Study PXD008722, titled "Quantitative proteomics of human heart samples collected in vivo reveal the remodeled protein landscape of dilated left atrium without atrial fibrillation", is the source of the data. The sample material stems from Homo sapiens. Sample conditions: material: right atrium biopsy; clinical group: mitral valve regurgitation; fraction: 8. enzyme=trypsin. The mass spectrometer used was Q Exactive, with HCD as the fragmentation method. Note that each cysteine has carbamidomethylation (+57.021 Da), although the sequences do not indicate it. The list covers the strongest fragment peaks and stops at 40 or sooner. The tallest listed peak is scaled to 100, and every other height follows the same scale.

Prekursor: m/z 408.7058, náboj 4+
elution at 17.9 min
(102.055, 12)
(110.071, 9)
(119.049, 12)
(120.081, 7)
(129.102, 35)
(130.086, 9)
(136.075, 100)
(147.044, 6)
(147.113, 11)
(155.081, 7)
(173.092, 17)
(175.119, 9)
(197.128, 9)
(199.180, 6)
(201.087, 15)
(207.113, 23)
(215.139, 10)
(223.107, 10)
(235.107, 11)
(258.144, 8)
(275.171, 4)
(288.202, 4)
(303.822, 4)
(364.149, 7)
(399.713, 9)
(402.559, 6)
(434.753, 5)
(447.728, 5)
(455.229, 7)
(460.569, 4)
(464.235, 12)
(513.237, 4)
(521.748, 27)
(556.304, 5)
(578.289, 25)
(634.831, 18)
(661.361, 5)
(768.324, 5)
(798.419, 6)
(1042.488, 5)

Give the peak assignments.
147.113 (y1) | 275.171 (y2) | 661.361 (y5) | 798.419 (y6) | 399.713 (y6²⁺) | 464.235 (y7²⁺) | 1042.488 (y8) | 521.748 (y8²⁺) | 578.289 (y9²⁺) | 634.831 (y10²⁺) | 235.107 (b2) | 364.149 (b3) | 129.102 (y1-H2O) | 130.086 (y1-NH3) | 258.144 (y2-NH3) | 455.229 (y7-H2O²⁺) | 513.237 (y8-NH3²⁺) | 207.113 (a2) | 173.092 (int. AE-CO) | 201.087 (int. AE) | 102.055 (E immonium) | 110.071 (H immonium) | 136.075 (Y immonium)

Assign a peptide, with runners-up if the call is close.
YAELLDEHRTEQK
Confidence in the match: high

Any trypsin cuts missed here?
n = 1; after R9.

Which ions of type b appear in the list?
b2 and b3.

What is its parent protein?
Beta-taxilin (TXLNB, Q8N3L3), residues 169 to 181.